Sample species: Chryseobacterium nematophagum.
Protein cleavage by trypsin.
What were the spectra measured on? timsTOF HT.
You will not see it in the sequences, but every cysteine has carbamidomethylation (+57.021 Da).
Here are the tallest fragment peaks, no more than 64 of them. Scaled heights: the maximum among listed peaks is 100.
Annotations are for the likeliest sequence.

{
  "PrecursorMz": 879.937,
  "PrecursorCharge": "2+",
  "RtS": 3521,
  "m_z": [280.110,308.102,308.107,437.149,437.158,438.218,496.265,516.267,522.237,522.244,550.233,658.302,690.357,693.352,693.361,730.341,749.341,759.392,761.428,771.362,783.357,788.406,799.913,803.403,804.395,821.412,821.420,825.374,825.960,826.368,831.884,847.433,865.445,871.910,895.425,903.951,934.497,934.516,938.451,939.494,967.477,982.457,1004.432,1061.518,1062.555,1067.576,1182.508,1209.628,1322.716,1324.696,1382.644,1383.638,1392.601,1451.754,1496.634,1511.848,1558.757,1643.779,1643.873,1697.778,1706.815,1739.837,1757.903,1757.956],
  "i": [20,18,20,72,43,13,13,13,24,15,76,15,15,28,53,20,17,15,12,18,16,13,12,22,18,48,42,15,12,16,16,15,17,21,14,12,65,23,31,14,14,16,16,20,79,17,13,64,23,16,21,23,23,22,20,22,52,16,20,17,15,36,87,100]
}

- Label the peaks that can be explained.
  1062.555: y9
550.233: b4
437.149: b3
934.497: y8
1209.628: y10
821.412: y7
938.451: b7
693.352: y6
522.237: a4
1322.716: y11
803.403: y7-H2O
1451.754: y12
280.110: a2
308.107: b2
804.395: y7-NH3
825.374: b6
799.913: y13 2+

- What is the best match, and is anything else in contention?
  CFEIFQIQGDNFLK, probability 0.99

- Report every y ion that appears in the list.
  y6, y7, y8, y9, y10, y11, y12 and y13.

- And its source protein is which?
  Lipoprotein (D1632_12640, A0A3M7L912), residues 136 to 149.